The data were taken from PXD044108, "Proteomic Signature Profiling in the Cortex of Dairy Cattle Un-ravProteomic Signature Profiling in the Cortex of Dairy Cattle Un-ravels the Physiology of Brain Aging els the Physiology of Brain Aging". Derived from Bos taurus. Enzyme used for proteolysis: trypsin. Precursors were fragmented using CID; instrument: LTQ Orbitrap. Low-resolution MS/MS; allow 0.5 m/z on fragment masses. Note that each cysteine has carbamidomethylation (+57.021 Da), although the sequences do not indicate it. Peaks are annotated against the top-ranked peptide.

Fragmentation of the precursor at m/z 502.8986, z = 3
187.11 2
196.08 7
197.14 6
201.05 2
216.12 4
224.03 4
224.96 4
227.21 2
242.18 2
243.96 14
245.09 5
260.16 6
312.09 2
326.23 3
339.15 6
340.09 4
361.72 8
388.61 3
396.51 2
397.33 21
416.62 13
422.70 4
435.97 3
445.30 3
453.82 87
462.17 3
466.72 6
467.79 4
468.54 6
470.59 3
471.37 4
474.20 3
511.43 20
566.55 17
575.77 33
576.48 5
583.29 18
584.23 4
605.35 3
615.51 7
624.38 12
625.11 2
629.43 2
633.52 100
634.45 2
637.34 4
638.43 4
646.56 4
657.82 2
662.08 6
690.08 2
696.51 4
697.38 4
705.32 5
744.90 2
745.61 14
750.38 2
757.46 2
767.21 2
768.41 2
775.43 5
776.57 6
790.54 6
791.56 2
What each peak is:
ion	m/z
y5^2	361.72
y6^2 +A	397.33
y7^2 +L	453.82
y8^2 +D	511.43
y9^2 +E	575.77
y10^2 +D	633.52
b2 +QL	242.18
y10-18^2	624.38
y10-18^3	416.62
b5-18	583.29
ID: QLDEDLAACCRR - 0.99
Molecular formula: C58H99N21O22S2
Share of listed intensity explained: 57%
Cleavages seen: 6 of 11
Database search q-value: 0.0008
Species: Bos taurus